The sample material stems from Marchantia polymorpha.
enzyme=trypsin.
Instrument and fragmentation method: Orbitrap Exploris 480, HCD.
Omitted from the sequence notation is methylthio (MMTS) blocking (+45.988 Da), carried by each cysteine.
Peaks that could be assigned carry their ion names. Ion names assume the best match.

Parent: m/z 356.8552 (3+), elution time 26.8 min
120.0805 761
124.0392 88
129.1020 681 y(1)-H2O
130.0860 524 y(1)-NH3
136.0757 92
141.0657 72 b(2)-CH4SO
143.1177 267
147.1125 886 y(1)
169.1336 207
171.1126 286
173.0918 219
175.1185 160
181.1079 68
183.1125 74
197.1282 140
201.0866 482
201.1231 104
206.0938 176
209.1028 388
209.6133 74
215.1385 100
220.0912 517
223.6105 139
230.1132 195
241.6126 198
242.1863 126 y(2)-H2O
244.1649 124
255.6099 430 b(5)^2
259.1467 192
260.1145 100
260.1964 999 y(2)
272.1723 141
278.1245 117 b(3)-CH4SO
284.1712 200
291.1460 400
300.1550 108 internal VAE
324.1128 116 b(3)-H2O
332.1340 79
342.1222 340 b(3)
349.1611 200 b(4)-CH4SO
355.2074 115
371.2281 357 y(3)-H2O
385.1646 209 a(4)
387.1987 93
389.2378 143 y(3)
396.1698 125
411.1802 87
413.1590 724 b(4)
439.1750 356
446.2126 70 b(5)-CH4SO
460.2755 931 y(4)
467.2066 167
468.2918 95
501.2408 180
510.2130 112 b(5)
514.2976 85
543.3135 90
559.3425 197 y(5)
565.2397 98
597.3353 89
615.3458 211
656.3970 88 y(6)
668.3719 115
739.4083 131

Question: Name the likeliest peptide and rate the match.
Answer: GM[Oxidation]HAPVAELK - 0.99

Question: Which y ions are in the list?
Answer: y1, y2, y3, y4, y5 and y6.